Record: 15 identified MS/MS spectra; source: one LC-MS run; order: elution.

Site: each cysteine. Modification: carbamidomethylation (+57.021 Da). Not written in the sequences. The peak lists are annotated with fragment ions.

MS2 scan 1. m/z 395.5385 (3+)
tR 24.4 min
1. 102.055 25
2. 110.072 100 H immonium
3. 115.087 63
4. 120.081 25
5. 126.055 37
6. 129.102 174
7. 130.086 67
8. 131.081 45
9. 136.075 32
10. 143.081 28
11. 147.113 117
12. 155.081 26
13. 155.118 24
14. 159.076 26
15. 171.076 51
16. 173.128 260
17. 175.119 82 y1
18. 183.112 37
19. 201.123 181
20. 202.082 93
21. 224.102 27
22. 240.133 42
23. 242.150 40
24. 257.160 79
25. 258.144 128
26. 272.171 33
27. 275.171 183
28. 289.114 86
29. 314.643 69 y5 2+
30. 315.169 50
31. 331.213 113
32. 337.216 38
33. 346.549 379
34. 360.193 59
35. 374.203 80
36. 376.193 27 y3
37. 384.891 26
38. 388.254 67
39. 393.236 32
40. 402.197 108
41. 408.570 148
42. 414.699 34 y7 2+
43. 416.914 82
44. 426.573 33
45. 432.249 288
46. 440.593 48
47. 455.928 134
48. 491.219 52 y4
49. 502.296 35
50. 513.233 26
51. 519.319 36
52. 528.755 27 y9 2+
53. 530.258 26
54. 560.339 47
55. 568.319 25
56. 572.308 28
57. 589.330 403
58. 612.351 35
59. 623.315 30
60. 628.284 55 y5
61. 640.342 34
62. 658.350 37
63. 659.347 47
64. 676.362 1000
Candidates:
1. KDLSIHDNSR - highly likely
Calculated mass: 1183.5945 Da | Explained intensity: 8% | Protein: Protein unc-45 homolog B (Unc45b, Q8CGY6) | Organism: Mus musculus

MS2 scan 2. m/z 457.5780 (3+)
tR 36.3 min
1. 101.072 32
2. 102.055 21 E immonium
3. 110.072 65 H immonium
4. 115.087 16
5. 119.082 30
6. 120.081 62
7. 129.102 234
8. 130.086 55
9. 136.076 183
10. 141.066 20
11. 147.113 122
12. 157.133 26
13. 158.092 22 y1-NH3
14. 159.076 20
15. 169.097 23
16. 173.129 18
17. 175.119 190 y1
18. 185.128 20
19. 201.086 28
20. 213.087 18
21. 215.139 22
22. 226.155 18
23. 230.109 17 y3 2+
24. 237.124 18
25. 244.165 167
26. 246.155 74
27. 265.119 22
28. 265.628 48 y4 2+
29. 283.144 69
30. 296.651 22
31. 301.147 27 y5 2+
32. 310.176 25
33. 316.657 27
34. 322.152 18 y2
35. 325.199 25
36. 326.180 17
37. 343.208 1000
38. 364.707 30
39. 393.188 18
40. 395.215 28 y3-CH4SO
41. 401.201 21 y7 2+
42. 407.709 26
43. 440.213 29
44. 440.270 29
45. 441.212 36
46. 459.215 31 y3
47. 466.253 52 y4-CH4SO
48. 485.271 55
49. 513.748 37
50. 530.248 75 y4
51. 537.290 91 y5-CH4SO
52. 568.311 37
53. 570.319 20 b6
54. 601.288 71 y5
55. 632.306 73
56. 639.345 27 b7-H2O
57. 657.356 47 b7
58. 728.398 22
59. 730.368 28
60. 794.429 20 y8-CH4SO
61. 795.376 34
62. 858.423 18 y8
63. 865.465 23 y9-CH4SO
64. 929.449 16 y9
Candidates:
1. KAEIAGSIAAHM(+15.99)R - almost certain
Calculated mass: 1369.7136 Da | Explained intensity: 25% | Protein: Protein SCO1 homolog, mitochondrial (Sco1, Q5SUC9) | Organism: Mus musculus

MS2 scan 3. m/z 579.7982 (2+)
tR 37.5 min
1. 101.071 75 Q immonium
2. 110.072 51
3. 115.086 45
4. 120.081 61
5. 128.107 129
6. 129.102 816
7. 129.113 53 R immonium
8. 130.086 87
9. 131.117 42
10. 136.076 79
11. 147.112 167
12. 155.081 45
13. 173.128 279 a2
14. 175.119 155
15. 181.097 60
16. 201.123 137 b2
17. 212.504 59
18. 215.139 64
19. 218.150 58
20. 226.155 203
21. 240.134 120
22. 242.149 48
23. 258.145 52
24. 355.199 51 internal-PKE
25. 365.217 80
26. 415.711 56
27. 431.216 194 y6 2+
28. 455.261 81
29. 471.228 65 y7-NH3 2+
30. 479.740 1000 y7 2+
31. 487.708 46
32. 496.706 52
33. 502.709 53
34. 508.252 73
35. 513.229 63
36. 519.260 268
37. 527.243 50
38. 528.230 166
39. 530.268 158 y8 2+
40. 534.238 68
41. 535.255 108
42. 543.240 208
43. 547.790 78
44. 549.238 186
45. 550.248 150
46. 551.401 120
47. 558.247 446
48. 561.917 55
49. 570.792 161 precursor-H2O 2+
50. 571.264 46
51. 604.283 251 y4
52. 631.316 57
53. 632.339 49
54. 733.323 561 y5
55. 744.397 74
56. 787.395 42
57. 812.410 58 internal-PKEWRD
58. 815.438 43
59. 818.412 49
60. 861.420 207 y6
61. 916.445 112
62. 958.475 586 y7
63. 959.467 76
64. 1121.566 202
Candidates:
1. VTPKEWRDQ - highly likely
Calculated mass: 1157.5829 Da | Explained intensity: 41%

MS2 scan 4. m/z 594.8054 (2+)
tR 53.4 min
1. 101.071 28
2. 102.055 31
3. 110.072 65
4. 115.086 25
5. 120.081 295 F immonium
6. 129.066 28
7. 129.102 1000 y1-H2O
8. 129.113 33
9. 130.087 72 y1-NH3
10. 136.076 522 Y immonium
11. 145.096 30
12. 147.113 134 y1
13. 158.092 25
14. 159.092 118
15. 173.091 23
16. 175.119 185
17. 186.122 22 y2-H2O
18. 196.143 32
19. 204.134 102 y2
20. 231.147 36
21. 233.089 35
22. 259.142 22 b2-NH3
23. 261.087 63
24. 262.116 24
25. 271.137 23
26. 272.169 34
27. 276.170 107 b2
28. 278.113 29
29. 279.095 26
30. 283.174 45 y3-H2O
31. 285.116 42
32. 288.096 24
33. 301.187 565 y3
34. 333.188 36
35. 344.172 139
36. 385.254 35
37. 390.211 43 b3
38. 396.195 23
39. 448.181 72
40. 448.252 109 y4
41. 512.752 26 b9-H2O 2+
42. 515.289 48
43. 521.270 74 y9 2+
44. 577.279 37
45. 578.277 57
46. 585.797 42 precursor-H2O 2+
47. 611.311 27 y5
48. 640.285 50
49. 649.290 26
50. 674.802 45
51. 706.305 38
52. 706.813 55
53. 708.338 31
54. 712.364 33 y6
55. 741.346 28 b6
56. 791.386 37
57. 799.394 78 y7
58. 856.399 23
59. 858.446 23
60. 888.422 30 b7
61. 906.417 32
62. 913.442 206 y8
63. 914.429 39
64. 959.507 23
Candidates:
1. FKNSTYFPGK - almost certain
Calculated mass: 1187.5975 Da | Explained intensity: 66% | Protein: Band 3 anion transport protein (Slc4a1, P04919) | Organism: Mus musculus

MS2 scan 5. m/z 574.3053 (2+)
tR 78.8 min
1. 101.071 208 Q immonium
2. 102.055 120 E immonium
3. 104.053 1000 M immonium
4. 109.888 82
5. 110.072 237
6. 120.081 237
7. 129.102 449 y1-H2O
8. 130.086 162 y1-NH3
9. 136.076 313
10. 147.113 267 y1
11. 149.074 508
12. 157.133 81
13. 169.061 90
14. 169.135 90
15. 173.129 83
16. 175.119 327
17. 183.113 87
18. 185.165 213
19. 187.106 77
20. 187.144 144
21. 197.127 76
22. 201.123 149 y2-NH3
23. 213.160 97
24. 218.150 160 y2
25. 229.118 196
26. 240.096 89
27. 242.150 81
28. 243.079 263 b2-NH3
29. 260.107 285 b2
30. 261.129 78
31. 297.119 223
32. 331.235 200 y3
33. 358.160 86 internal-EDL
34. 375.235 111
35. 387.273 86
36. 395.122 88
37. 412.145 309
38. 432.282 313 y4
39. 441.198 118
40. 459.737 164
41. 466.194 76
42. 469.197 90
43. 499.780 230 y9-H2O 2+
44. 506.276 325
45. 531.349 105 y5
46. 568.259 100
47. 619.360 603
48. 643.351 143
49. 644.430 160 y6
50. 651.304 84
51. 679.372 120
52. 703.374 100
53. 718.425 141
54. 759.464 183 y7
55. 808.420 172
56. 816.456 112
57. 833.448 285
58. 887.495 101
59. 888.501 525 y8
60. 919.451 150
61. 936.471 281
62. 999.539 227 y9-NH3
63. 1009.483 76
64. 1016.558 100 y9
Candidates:
1. MQEDLVTLAK - almost certain
Calculated mass: 1146.5955 Da | Explained intensity: 42% | Protein: Voltage-dependent calcium channel subunit alpha-2/delta-1 (Cacna2d1, O08532) | Organism: Mus musculus

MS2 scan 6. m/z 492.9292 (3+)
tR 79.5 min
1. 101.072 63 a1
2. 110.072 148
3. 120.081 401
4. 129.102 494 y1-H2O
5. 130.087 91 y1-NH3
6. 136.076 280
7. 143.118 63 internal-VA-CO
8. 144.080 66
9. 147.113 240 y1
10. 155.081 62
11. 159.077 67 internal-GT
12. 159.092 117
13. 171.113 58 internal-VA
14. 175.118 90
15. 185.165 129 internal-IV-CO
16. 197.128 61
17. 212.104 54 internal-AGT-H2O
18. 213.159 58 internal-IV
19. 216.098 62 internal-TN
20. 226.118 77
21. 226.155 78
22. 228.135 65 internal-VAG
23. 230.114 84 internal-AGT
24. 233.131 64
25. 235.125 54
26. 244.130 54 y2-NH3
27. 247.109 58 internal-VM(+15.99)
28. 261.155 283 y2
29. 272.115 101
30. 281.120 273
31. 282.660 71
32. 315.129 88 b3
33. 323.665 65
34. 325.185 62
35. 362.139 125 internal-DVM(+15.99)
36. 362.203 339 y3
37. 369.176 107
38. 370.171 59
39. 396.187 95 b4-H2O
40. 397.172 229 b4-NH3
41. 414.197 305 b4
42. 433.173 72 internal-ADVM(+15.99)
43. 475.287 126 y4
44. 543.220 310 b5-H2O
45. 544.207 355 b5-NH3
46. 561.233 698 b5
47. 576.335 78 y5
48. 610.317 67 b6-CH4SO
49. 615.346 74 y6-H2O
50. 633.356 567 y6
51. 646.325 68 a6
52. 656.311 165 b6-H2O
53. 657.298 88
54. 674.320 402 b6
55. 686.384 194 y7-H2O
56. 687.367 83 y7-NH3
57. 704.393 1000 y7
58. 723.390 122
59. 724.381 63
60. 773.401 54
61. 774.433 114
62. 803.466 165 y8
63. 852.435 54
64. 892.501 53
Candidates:
1. QADVM(+15.99)IVAGTLTNK - almost certain
Calculated mass: 1475.7654 Da | Explained intensity: 73% | Protein: NADH dehydrogenase [ubiquinone] iron-sulfur protein 7, mitochondrial (Ndufs7, Q9DC70) | Organism: Mus musculus

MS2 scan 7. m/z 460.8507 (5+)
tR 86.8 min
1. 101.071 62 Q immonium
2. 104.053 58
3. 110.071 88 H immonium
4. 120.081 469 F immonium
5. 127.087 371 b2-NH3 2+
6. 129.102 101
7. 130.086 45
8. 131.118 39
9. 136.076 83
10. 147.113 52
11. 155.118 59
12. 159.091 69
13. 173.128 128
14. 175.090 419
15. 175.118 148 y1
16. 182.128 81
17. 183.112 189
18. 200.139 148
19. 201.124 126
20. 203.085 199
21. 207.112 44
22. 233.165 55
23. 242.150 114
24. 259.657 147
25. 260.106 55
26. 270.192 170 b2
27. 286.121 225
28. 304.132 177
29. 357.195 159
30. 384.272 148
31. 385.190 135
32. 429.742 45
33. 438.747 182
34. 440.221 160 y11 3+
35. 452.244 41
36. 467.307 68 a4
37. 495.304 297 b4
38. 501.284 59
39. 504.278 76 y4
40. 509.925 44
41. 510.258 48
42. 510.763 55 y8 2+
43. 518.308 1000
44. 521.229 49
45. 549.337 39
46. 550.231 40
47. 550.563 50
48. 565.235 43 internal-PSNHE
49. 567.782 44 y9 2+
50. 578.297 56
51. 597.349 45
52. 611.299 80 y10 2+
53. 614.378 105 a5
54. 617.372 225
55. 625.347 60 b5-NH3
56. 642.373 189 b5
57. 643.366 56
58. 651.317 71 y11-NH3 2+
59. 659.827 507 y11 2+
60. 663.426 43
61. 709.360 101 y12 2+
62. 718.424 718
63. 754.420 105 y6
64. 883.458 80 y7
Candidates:
1. RLPQFLQVPSNHEHIEVTR - almost certain
Calculated mass: 2299.2185 Da | Explained intensity: 37% | Protein: Ryanodine receptor 2 (Ryr2, E9Q401) | Organism: Mus musculus

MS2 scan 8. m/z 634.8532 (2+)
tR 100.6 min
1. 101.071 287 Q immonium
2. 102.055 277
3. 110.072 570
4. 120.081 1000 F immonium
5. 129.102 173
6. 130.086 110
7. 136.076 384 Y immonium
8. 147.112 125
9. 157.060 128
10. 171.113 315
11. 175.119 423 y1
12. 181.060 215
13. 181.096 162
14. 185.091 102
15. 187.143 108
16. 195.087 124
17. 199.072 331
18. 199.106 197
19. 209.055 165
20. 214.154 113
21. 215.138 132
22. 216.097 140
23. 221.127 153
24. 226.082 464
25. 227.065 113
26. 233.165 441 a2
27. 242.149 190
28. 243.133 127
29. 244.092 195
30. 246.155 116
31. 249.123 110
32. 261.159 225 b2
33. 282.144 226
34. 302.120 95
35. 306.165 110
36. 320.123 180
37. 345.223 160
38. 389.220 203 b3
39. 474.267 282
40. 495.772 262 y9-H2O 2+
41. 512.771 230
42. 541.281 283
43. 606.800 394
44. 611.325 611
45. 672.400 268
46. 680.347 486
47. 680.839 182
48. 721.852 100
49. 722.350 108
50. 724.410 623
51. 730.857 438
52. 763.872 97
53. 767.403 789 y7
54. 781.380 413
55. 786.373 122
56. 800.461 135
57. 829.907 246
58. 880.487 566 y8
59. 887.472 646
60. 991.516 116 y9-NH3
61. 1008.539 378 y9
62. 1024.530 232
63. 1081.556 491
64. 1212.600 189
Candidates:
1. FLQISGYVVSR - highly likely
Calculated mass: 1267.6925 Da | Explained intensity: 29% | Protein: Ryanodine receptor 2 (Ryr2, E9Q401) | Organism: Mus musculus
Likely co-fragmented peptide: ENPTTFMGHYLHEVAR (3+, m/z 634.64): b2 = 244.09 | y2 = 246.16 | y3 = 345.22 | y4 = 474.27 | y5 = 611.33 | y6 = 724.41 | y7 = 887.47 | y8 = 1024.53 | y9 = 1081.56 | y10 = 1212.60

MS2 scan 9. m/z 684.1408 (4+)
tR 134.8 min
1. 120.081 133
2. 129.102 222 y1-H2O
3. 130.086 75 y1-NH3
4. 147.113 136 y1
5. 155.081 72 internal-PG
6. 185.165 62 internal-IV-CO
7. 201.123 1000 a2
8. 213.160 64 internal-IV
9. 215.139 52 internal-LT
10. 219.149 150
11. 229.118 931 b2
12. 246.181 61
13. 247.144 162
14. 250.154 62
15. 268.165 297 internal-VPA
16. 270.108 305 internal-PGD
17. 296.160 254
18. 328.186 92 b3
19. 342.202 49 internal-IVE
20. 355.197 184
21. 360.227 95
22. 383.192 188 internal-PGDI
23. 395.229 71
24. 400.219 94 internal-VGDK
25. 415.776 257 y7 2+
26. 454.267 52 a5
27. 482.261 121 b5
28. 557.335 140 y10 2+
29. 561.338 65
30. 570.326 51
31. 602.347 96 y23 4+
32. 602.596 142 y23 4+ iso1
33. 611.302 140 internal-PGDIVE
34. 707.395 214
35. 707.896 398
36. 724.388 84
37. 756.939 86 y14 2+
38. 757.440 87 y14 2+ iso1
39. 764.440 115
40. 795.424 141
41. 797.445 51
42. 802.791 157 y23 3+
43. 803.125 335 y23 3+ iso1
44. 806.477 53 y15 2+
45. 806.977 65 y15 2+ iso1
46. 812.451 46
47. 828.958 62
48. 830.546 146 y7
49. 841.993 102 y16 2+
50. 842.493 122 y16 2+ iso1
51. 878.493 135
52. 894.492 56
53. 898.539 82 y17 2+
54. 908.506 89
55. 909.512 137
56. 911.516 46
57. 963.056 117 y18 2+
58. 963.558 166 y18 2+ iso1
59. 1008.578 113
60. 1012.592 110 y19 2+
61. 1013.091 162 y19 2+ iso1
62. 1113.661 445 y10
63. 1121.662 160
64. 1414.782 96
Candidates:
1. DIVPGDIVEIAVGDKVPADIRLTSIK - highly likely
Calculated mass: 2732.5324 Da | Explained intensity: 68% | Protein: Sarcoplasmic/endoplasmic reticulum calcium ATPase 2 (Atp2a2, O55143) | Organism: Mus musculus

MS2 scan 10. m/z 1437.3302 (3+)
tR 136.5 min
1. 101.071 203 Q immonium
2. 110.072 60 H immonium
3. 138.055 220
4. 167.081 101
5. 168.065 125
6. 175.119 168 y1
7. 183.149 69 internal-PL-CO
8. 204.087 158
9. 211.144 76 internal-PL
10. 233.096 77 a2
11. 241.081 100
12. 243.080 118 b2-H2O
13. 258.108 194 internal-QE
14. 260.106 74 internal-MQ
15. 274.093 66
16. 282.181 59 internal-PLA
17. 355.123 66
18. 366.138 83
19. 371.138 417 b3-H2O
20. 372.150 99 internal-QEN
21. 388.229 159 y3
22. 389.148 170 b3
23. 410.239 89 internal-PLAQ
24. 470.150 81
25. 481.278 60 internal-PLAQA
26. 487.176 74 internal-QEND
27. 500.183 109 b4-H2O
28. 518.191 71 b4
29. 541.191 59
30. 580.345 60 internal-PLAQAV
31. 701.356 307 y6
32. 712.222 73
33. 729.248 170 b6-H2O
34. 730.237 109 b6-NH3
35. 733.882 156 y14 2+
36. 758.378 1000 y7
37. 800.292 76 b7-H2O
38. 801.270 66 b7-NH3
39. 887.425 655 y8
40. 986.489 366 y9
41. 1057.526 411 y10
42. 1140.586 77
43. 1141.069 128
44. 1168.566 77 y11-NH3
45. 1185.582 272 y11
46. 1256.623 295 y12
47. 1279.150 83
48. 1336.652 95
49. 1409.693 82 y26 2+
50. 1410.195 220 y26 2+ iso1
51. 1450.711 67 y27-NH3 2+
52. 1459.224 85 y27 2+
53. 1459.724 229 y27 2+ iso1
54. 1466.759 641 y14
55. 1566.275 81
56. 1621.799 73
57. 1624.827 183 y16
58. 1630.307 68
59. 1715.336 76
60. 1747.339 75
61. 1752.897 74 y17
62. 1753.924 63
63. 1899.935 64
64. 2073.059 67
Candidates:
1. EMQENDASM(+15.99)QNVVFDYLHATAFQGTPLAQAVEGPSENVR - highly likely
Calculated mass: 4308.9692 Da | Explained intensity: 79% | Protein: Cytochrome b-c1 complex subunit 1, mitochondrial (Uqcrc1, Q9CZ13) | Organism: Mus musculus

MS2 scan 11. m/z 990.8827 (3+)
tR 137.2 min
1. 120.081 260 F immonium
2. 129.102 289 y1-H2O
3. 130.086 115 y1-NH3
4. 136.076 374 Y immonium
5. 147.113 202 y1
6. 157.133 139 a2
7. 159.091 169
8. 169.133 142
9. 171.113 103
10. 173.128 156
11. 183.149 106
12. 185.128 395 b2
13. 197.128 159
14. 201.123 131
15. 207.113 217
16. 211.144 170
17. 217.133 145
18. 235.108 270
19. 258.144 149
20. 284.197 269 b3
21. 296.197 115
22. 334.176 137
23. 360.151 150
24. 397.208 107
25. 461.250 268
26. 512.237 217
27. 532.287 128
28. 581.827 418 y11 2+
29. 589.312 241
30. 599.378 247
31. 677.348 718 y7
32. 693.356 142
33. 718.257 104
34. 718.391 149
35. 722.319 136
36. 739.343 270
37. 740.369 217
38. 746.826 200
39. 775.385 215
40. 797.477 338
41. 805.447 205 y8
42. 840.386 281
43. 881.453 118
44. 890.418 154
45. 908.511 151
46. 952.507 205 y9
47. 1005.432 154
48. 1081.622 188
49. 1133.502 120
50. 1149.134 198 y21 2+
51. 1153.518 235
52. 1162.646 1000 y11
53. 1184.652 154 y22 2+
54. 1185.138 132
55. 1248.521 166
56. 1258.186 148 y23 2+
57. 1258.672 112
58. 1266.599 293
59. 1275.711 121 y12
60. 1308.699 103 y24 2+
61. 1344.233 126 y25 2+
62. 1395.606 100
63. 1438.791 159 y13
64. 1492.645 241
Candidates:
1. LAVATFAGIENKFGLYLPLFKPSASTSK - highly likely
Calculated mass: 2969.6266 Da | Explained intensity: 42% | Protein: Electrogenic aspartate/glutamate antiporter SLC25A13, mitochondrial (Slc25a13, Q9QXX4) | Organism: Mus musculus
Likely co-fragmented peptide: SFVQNYPVVSIEDPFDQDDWGAWQK (3+, m/z 990.79): b2 = 235.11 | b3 = 334.18 | y3 = 461.25 | y4 = 532.29 | y5 = 589.31 | b6 = 739.34 | y6 = 775.39 | y7 = 890.42 | y9 = 1133.50 | y10 = 1248.52 | y12 = 1492.65

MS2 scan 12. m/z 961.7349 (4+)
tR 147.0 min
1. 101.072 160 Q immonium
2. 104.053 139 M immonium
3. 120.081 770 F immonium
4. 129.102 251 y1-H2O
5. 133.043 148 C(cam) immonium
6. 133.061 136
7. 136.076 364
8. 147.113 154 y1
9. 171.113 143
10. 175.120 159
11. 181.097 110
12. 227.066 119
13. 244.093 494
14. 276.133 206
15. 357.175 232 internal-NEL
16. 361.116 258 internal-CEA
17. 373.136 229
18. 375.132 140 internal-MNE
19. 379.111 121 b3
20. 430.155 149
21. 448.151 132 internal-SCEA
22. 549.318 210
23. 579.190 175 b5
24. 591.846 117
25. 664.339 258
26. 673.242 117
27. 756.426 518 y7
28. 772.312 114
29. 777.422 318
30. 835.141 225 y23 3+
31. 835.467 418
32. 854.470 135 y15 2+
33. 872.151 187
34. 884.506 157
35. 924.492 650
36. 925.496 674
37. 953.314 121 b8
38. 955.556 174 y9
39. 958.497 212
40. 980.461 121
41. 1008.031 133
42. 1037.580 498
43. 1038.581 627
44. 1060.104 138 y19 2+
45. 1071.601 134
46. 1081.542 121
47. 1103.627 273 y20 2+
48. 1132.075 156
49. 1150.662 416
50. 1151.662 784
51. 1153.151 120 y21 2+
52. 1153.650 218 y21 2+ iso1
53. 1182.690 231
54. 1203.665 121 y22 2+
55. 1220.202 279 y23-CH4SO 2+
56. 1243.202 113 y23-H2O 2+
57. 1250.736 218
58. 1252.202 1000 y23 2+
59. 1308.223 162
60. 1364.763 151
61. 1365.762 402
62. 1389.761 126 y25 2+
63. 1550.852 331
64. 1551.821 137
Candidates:
1. MSCEAMNELFQPTVSGIIQHIEM(+15.99)LLAKPEVQGVK - highly likely
Calculated mass: 3842.9079 Da | Explained intensity: 38% | Protein: Heat shock 70 kDa protein 12B (Hspa12b, Q9CZJ2) | Organism: Mus musculus
Likely co-fragmented peptide: DQEGQDVLLFIDNIFR (2+, m/z 961.49): y1 = 175.12 | b2 = 244.09 | b3 = 373.14 | b4 = 430.16 | y4 = 549.32 | y5 = 664.34 | b6 = 673.24 | b7 = 772.31 | y6 = 777.42 | y7 = 924.49 | y8 = 1037.58 | y9 = 1150.66 | y11 = 1364.76

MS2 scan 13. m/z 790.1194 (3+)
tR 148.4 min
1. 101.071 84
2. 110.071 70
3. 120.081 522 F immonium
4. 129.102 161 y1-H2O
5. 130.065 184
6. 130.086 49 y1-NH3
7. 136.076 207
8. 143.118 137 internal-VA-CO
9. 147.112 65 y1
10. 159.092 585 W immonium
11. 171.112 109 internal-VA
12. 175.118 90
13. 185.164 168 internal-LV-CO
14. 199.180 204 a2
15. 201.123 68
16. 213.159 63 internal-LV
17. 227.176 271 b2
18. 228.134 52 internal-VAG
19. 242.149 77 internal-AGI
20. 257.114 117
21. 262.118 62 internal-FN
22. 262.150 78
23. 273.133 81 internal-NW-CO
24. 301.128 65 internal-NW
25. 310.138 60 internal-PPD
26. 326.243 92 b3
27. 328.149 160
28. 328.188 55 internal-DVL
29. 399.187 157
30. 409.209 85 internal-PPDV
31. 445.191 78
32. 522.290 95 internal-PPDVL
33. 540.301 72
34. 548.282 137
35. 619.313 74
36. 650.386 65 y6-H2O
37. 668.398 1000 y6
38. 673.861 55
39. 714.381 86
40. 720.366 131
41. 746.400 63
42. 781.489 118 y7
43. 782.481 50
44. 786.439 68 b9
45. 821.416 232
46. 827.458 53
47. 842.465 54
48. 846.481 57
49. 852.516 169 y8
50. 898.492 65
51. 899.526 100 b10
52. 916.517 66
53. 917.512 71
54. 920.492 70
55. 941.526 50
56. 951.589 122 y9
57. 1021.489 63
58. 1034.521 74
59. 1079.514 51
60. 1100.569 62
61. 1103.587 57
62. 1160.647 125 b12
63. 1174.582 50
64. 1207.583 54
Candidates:
1. ILVAGGFAGIFNWAVAIPPDVLK - highly likely
Calculated mass: 2367.3355 Da | Explained intensity: 61% | Protein: Mitochondrial carnitine/acylcarnitine carrier protein (Slc25a20, Q9Z2Z6) | Organism: Mus musculus

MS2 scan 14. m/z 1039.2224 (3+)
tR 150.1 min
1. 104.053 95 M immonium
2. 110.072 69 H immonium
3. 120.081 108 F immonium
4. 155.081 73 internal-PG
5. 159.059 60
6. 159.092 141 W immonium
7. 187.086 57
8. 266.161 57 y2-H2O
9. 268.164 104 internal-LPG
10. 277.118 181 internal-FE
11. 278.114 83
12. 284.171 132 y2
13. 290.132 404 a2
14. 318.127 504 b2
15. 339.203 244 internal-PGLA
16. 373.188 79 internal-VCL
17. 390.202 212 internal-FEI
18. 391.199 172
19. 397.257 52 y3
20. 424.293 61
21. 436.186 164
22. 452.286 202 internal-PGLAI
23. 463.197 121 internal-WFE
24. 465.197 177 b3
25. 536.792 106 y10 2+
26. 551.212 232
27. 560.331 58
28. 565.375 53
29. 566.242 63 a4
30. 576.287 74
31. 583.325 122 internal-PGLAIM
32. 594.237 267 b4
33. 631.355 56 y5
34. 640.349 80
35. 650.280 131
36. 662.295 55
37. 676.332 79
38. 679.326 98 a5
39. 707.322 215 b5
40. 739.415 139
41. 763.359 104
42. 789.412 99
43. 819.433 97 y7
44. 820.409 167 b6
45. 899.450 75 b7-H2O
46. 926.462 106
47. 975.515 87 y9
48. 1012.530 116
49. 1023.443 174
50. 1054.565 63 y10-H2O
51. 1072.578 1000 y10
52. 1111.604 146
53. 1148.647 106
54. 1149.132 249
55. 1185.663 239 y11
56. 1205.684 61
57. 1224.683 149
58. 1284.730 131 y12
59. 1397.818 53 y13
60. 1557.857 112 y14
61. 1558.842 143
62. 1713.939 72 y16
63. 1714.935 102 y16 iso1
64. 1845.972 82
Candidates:
1. MWFEILPGLAIMGVCLVIPGVSTAYIHK - almost certain
Calculated mass: 3114.6472 Da | Explained intensity: 67% | Protein: NADH dehydrogenase [ubiquinone] 1 alpha subcomplex subunit 1 (Ndufa1, O35683) | Organism: Mus musculus

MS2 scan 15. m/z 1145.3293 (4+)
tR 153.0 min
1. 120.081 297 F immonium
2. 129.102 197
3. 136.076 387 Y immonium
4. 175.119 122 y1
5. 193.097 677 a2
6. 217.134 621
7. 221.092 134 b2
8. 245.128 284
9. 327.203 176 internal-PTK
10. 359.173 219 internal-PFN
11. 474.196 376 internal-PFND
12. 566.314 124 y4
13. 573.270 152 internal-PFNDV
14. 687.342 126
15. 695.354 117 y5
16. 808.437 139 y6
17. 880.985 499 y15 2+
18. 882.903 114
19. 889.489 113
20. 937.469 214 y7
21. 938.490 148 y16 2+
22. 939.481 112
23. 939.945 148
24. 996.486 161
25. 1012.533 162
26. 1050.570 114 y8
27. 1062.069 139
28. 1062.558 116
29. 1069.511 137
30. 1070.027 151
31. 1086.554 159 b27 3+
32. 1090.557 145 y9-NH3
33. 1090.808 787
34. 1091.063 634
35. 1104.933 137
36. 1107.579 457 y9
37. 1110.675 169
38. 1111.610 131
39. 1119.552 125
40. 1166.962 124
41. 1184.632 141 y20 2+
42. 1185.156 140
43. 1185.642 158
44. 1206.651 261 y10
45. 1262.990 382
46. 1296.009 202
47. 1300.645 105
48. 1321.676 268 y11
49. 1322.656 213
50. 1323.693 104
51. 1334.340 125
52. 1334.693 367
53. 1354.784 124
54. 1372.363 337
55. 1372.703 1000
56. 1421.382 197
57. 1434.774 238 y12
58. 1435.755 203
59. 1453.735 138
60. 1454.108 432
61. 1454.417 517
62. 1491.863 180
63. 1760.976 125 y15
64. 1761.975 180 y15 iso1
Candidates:
1. GYPFNDVCQWFIDRADLIFVVFDPTKLDVGLELEMLFR - highly likely
Calculated mass: 4577.2804 Da | Explained intensity: 38% | Protein: Sarcalumenin (Srl, Q7TQ48) | Organism: Mus musculus

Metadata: The biological source of the sample is Mus musculus. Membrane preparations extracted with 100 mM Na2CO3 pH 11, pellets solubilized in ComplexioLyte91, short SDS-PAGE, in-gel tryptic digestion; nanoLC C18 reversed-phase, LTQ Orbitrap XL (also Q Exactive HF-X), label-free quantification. The protease here was trypsin.